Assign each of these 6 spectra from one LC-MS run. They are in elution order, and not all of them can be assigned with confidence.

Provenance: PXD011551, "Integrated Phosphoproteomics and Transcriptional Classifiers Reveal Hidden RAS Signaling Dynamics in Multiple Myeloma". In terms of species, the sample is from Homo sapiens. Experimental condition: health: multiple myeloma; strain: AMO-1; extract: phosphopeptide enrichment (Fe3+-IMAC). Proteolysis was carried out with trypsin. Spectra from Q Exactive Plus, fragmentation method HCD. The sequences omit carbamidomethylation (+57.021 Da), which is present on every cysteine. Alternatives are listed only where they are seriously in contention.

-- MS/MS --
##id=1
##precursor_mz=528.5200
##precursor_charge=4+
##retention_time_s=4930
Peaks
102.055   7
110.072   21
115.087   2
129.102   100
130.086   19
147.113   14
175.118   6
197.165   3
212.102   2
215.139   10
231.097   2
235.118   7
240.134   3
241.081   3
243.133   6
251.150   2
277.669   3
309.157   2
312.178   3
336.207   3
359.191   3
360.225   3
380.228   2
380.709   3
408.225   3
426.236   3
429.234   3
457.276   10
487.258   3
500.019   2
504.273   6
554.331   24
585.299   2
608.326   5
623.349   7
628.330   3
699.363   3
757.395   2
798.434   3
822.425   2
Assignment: KLEEGAAVKETPHS(ph)PPGGVK
P(correct): 0.99
Other possibilities: none in contention
Formula: C89H148N25O32P | Calculated mass: 2110.0460 Da | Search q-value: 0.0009 | Protein match: CapZ-interacting protein (RCSD1, Q6JBY9) | Position in protein: 338-357
Annotation: 102.055 Imm-E | 110.072 Imm-H | 129.102 y1-H2O | 130.086 y1-NH3 | 147.113 y1 | 212.102 internal-PGG | 215.139 internal-LE-CO | 231.097 internal-ET | 235.118 internal-PH | 243.133 internal-LE | 277.669 y6^2 | 309.157 internal-PPGG | 312.178 y7-H3PO4^2 | 359.191 internal-KET | 360.225 y4 | 380.709 y8-H3PO4^2 | 408.225 internal-PPGGV | 429.234 y9-H3PO4^2 | 457.276 y5 | 554.331 y6 | 608.326 y12-H3PO4^2 | 623.349 y7-H3PO4 | 628.330 b6 | 699.363 b7 | 798.434 b8

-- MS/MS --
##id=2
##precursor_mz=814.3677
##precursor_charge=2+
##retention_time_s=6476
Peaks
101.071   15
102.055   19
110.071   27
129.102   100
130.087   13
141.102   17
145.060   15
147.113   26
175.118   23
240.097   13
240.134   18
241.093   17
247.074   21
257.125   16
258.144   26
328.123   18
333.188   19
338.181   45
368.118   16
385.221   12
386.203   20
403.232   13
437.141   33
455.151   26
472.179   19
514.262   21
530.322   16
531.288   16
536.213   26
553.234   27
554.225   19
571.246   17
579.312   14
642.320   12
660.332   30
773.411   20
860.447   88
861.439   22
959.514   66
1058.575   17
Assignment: SGS(ph)NGSVVSLEQQQK
P(correct): 0.60
Other possibilities: SGSNGS(ph)VVSLEQQQK (0.35)
Localization is not certain.
Protein match: Kinesin-like protein KIF7 (KIF7, Q2M1P5) | Position in protein: 893-907
Annotation, assuming the first: 101.071 Imm-Q | 102.055 Imm-E | 129.102 y1-H2O | 130.087 y1-NH3 | 145.060 b2 | 147.113 y1 | 257.125 internal-QQ | 258.144 y2-NH3 | 328.123 b4-H3PO4 | 385.221 y3-H2O | 386.203 y3-NH3 | 403.232 y3 | 472.179 b6-H3PO4 | 514.262 y4-NH3 | 531.288 y4 | 571.246 b7-H3PO4 | 642.320 y5-H2O | 660.332 y5 | 773.411 y6 | 860.447 y7 | 959.514 y8 | 1058.575 y9

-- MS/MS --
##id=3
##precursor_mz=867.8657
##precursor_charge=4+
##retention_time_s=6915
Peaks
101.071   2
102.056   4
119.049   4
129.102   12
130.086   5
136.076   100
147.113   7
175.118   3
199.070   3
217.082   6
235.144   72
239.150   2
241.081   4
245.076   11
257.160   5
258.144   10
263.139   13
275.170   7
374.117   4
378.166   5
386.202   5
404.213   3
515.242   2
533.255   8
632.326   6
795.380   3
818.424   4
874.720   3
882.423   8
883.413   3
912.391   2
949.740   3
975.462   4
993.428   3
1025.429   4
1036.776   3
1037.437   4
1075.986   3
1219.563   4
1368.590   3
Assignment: YVDEENSDGETSNHRLQETS(ph)SQSYVEEQK
P(correct): 0.20
Other possibilities: YVDEENSDGETSNHRLQETSS(ph)QSYVEEQK (0.20); YVDEENS(ph)DGETSNHRLQETSSQSYVEEQK (0.15); YVDEENSDGETS(ph)NHRLQETSSQSYVEEQK (0.15)
Localization is not certain.
Annotation, assuming the first: 101.071 Imm-Q | 102.056 Imm-E | 129.102 y1-H2O | 130.086 y1-NH3 | 136.076 Imm-Y | 147.113 y1 | 217.082 internal-DE-CO | 235.144 a2 | 245.076 internal-DE | 257.160 y2-H2O | 258.144 y2-NH3 | 263.139 b2 | 275.170 y2 | 374.117 internal-DEE | 378.166 b3 | 386.202 y3-H2O | 404.213 y3 | 515.242 y4-H2O | 533.255 y4 | 632.326 y5 | 795.380 y6 | 882.423 y7

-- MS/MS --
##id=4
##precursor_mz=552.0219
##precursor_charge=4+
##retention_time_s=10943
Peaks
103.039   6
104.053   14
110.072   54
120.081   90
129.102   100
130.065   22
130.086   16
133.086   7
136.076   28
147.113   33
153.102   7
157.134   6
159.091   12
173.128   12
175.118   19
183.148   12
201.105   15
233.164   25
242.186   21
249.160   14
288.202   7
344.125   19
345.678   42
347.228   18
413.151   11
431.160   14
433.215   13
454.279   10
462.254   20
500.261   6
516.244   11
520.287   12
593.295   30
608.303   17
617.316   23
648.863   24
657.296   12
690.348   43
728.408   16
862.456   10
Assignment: LKS(ph)EVWHHFSLAPMDSLK
P(correct): 0.90
Other possibilities: LKSEVWHHFS(ph)LAPMDSLK (0.10)
Localization is not certain.
Formula: C98H150N25O29PS | Calculated mass: 2204.0490 Da | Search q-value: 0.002 | Protein match: Zinc finger BED domain-containing protein 4 (ZBED4, O75132) | Position in protein: 457-474
Annotation, assuming the first: 104.053 Imm-M | 110.072 Imm-H | 120.081 Imm-F | 129.102 y1-H2O | 130.086 y1-NH3 | 147.113 y1 | 159.091 Imm-W | 242.186 b2 | 344.125 internal-PMD | 345.678 y6^2 | 347.228 y3 | 431.160 internal-PMDS | 462.254 y4 | 500.261 b8-H3PO4^2 | 593.295 y5 | 617.316 b10-H3PO4^2 | 657.296 b10-H2O^2 | 690.348 y6 | 862.456 b7-H3PO4

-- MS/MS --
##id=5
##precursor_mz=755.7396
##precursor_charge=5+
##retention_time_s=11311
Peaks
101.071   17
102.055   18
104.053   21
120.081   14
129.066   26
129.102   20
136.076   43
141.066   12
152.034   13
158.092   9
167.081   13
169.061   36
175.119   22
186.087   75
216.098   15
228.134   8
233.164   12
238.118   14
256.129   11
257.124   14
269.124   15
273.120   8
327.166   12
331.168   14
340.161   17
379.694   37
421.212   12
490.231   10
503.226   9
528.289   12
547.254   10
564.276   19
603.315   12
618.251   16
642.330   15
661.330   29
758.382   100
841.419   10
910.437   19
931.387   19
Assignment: GQPGNAYDGAGQPSAAYLSMSQGAVANANST(ph)PPPYER
P(correct): 0.55
Other possibilities: none in contention
Annotation: 101.071 Imm-Q | 102.055 Imm-E | 104.053 Imm-M | 129.066 internal-GA | 136.076 Imm-Y | 158.092 a2 | 169.061 b2-NH3 | 175.119 y1 | 186.087 b2 | 216.098 internal-SQ | 228.134 internal-GAV | 238.118 internal-PSA-H2O | 256.129 internal-PSA | 257.124 internal-AGQ | 269.124 internal-PGN | 273.120 internal-SQG | 327.166 internal-PSAA | 331.168 y5^2 | 340.161 b4 | 379.694 y6^2 | 421.212 y7-H3PO4^2 | 490.231 internal-PSAAY | 503.226 internal-PGNAY | 547.254 y4-NH3 | 564.276 y4 | 603.315 internal-PSAAYL | 618.251 internal-PGNAYD | 661.330 y5 | 758.382 y6 | 841.419 y7-H3PO4 | 931.387 b10

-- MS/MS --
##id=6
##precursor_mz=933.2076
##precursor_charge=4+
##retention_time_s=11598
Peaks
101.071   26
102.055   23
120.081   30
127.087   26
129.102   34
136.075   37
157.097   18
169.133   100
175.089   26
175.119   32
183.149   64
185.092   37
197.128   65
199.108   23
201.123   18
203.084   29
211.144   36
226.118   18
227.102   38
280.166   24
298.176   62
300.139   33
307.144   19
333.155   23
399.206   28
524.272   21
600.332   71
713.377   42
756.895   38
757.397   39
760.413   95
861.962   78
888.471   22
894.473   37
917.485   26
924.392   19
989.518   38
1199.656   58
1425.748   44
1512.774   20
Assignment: AMPVPTTPEFQS(ph)PVTTDQPISPEPITQPSCIKR
P(correct): 0.50
Other possibilities: AMPVPTT(ph)PEFQSPVTTDQPISPEPITQPSCIKR (0.25); AMPVPTTPEFQSPVT(ph)TDQPISPEPITQPSCIKR (0.05); AMPVPTTPEFQSPVTT(ph)DQPISPEPITQPSCIKR (0.05)
Localization is not certain.
Protein match: Mediator of DNA damage checkpoint protein 1 (MDC1, Q14676) | Position in protein: 1691-1723
Annotation, assuming the first: 101.071 Imm-Q | 102.055 Imm-E | 120.081 Imm-F | 157.097 internal-SP-CO | 169.133 internal-PV-CO | 175.089 a2 | 175.119 y1 | 183.149 internal-PI-CO | 185.092 internal-SP | 197.128 internal-PV | 199.108 internal-PT | 201.123 internal-VT | 203.084 b2 | 211.144 internal-PI | 226.118 internal-QP | 227.102 internal-PE | 280.166 internal-VPT-H2O | 298.176 internal-VPT | 300.139 b3 | 399.206 b4 | 524.272 internal-PISPE | 600.332 y10^2 | 713.377 y12^2 | 756.895 y13^2 | 757.397 y13^2 iso1 | 760.413 y6 | 861.962 y15^2 | 888.471 y7 | 917.485 y16-NH3^2 | 989.518 y8 | 1199.656 y10 | 1425.748 y12 | 1512.774 y13